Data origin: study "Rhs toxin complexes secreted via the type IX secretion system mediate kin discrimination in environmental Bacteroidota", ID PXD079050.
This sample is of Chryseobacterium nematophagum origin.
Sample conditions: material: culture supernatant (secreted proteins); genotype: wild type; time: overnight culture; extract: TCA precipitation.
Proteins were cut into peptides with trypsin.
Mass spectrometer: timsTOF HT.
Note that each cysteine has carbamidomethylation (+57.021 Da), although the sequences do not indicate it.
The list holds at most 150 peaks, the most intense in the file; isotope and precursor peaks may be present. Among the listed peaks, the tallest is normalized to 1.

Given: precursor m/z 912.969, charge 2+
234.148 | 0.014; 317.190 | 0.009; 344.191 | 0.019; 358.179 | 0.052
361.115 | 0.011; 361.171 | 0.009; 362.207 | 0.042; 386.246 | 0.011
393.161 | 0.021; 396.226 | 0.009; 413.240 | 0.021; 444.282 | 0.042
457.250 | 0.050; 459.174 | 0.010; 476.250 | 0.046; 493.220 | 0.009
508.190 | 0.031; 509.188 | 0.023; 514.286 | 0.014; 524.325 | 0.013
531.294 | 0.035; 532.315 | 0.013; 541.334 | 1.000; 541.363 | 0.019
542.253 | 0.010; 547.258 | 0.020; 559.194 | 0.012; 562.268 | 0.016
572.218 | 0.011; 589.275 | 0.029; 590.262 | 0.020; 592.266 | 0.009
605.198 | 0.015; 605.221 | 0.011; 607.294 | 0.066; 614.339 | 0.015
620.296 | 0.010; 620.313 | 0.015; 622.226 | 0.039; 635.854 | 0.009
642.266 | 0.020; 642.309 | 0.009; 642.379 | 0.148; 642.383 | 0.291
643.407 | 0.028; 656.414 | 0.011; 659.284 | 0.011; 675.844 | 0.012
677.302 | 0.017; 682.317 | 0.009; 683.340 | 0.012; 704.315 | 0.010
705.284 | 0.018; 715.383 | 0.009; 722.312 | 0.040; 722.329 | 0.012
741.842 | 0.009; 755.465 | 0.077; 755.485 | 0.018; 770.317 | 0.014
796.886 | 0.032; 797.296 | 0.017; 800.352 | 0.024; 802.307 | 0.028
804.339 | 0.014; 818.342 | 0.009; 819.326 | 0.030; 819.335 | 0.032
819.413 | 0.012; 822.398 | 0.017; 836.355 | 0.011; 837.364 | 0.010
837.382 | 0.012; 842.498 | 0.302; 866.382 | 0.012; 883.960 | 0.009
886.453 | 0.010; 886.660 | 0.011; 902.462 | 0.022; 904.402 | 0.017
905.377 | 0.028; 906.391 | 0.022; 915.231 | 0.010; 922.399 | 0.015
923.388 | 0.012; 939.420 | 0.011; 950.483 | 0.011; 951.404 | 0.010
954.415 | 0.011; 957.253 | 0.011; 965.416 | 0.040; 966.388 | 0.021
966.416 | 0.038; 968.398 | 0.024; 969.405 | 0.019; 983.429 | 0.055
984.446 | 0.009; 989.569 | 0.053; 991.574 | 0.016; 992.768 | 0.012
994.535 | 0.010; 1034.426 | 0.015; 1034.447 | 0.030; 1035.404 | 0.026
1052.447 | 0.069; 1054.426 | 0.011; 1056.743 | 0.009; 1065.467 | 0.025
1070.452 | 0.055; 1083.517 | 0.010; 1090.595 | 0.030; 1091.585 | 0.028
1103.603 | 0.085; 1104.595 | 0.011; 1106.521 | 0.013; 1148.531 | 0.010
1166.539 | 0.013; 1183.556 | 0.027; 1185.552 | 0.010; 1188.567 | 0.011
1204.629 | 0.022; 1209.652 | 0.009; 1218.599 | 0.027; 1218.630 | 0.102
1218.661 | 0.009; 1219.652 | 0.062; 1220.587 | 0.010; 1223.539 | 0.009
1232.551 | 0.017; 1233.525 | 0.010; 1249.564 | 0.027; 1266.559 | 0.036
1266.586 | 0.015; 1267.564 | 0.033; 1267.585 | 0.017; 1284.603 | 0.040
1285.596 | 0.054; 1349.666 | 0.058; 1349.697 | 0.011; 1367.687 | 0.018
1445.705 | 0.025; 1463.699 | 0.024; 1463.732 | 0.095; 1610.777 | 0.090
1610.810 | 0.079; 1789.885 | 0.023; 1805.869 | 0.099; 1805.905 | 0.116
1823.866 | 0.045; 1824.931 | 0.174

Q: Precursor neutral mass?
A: 1823.923 Da; that is (m/z − 1.00728) times 2.

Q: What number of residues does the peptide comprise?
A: Peptide length = 16 residues.

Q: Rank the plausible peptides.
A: TLFNMN[+0.9840]NFSITPPLSK [0.99]

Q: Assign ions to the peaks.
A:
234.148 y2
444.282 y4
541.334 y5
642.383 y6
755.465 y7
842.498 y8
989.569 y9
1103.603 y10
1218.630 y11
1349.666 y12
1463.732 y13
1610.777 y14
362.207 b3
476.250 b4
607.294 b5
722.312 b6
836.355 b7
983.429 b8
1070.452 b9
1183.556 b10
1284.603 b11
413.240 y8-NH3++
1445.705 y13-H2O
796.886 y14-H2O++
344.191 b3-H2O
589.275 b5-H2O
590.262 b5-NH3
704.315 b6-H2O
705.284 b6-NH3
818.342 b7-H2O
819.335 b7-NH3
965.416 b8-H2O
966.388 b8-NH3
1052.447 b9-H2O
1166.539 b10-NH3
1266.586 b11-H2O
1267.585 b11-NH3
1824.931 p
361.115 int NMN[+0.9840]
393.161 int FNM
837.364 b7 M+1
966.416 b8-H2O M+1
1285.596 b11 M+1